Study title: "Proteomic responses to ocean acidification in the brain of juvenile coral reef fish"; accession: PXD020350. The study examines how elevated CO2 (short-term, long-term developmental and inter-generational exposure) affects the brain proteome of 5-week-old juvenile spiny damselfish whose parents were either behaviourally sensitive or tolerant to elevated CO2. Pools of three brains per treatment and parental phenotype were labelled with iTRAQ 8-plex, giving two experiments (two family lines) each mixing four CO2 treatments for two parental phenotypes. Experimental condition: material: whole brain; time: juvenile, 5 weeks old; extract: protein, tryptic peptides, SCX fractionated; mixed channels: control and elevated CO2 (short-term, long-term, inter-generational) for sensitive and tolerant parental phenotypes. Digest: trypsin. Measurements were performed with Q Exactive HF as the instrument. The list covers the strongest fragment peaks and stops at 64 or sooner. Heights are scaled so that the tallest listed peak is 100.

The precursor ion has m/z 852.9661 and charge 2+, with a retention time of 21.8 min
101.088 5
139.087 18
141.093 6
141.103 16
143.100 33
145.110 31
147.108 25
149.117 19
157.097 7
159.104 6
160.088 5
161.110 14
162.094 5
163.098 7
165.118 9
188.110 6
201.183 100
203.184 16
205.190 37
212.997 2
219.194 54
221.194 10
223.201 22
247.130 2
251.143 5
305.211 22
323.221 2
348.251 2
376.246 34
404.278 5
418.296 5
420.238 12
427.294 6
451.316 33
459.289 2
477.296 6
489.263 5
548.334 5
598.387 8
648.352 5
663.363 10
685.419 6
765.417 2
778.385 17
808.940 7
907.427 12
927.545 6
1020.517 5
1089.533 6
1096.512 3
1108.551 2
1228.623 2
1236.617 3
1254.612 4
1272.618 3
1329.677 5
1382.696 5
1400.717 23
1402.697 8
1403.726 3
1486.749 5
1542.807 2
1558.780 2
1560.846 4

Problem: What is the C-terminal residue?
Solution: That is lysine (K).

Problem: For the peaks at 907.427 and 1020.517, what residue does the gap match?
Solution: Between the peaks lies a gap of 113.090, matching leucine or isoleucine (L/I), for which the residue mass is 113.084.

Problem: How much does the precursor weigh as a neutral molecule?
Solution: Applying (m/z − 1.00728) × 2 yields 1703.918 Da.

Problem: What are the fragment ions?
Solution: {"intact tag": 305.211, "a1": 348.251, "b1": 376.246, "y1": 451.316, "b2-H2O": 459.289, "b2": 477.296, "b3": 548.334, "y2": 598.387, "b4": 663.363, "y3": 685.419, "b5": 778.385, "b6": 907.427, "y5": 927.545, "b7": 1020.517, "b8-H2O": 1089.533, "y8": 1228.623, "b9-H2O": 1236.617, "b9": 1254.612, "y9": 1329.677}

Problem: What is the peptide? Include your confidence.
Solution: (itraq8)-ATADDELSFK(itraq8) (very high)

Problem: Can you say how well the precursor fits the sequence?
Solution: Computed m/z 852.9668, giving -0.9 ppm error.

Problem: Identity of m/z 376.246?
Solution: m/z 376.246 is assigned as b1, that is, the first residue (A), charge 1+.

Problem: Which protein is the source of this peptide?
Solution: Growth factor receptor-bound protein 2b (A0A3Q1G2B2), residues 11 to 20.